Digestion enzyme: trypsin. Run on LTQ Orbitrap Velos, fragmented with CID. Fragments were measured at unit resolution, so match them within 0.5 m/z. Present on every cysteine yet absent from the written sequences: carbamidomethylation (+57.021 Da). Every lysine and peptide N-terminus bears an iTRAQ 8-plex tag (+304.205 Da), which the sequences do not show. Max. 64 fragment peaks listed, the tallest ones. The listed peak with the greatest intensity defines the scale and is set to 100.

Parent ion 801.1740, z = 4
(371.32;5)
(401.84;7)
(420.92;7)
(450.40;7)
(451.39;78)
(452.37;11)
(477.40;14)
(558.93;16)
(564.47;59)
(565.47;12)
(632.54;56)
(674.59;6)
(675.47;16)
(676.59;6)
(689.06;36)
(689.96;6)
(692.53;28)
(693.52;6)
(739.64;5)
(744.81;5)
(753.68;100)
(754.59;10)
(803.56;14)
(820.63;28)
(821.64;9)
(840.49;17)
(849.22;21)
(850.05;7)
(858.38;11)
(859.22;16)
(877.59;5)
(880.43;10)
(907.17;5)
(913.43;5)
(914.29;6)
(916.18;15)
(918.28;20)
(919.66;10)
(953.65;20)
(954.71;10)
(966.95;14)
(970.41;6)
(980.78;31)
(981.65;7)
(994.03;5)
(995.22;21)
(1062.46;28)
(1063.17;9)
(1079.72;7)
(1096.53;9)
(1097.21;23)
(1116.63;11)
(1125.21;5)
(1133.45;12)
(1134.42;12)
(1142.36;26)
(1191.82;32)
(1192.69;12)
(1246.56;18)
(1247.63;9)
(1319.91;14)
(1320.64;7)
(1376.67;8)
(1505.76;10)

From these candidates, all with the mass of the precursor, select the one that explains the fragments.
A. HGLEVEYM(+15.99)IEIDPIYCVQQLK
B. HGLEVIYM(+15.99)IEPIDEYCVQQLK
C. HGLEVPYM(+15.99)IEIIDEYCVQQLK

Selected: B, HGLEVIYM(+15.99)IEPIDEYCVQQLK. Tally of matched b and y ions: 16 for A, 29 for B and 19 for C.

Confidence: 99%
Fragment annotation: 753.68 -> b10²⁺ | 451.39 -> y1 | 564.47 -> y2 | 632.54 -> b8²⁺ | 689.06 -> b9²⁺ | 1191.82 -> b17²⁺ | 980.78 -> b14²⁺ | 1062.46 -> b15²⁺ | 820.63 -> y4 | 692.53 -> y3 | 1142.36 -> b16²⁺ | 849.22 -> y11²⁺ | 953.65 -> b6 | 675.47 -> y3-NH3 | 558.93 -> b7²⁺ | 916.18 -> b13²⁺ | 477.40 -> b6²⁺ | 803.56 -> y4-NH3 | 1319.91 -> b19²⁺ | 565.47 -> y2 isotope | 452.37 -> y1 isotope | 858.38 -> b12²⁺ | 954.71 -> b6 isotope | 919.66 -> y5 | 1505.76 -> b10 | 821.64 -> y4 isotope | 420.92 -> b5²⁺ | 1079.72 -> y6 | 676.59 -> y3-NH3 isotope | 970.41 -> y13²⁺ | 693.52 -> y3 isotope | 674.59 -> y3-H2O | 371.32 -> b4²⁺ | 907.17 -> b13-H2O²⁺ | 913.43 -> y12²⁺ | 1125.21 -> y15²⁺